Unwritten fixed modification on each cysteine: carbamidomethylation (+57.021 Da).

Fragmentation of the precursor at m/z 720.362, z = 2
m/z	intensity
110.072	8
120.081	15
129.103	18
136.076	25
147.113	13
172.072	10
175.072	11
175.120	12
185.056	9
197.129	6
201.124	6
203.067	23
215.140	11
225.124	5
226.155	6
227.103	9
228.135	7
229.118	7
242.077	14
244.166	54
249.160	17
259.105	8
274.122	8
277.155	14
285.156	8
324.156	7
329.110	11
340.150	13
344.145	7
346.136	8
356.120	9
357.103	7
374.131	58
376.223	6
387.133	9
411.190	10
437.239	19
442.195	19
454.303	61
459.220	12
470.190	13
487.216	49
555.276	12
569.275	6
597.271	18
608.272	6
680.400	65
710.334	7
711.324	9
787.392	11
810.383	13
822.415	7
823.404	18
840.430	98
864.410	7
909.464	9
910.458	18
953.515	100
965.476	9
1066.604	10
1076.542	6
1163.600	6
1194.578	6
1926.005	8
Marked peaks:
  147.113 y1
  244.166 y2
  454.303 y4
  680.400 y6
  840.430 y7
  953.515 y8
  1066.604 y9
  203.067 b2
  374.131 b4
  487.216 b5
  129.103 y1-H2O
  226.155 y2-H2O
  822.415 y7-H2O
  823.404 y7-NH3
  185.056 b2-H2O
  242.077 b3-H2O
  356.120 b4-H2O
  357.103 b4-NH3
  470.190 b5-NH3
  175.072 a2
  346.136 a4
  459.220 a5
  172.072 internal-GN
  227.103 internal-PE
  228.135 internal-NI
  259.105 internal-SGN
  274.122 internal-IC
  285.156 internal-GNI
  324.156 internal-PEP
  387.133 internal-CPE
  437.239 internal-PEPL
Possible sequences:
1. DSGNIICPEPLPK (0.99)
Modified residues: only the fixed ones
Calculated monoisotopic mass: 1438.7126 Da
Intensity explained: 69%
Backbone bonds with an ion: 8 of 12
Source protein: Flagellum targeting protein kharon1 (Tb10.6k15.1500, Q38A80)
Residues whose order the peaks leave open: D1-S2, G3-N4, P8-E9, P10-L11

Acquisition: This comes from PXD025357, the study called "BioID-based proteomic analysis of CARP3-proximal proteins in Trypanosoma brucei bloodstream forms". The sample derives from Trypanosoma brucei. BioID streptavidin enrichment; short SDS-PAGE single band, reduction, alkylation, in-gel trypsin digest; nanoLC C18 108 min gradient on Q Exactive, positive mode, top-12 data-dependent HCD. Sample details: material: cells; time: bloodstream form. Digestion of the proteins employed trypsin. Mass spectrometer: Q Exactive. Charge deconvolution was applied to those fragments whose charge was readable.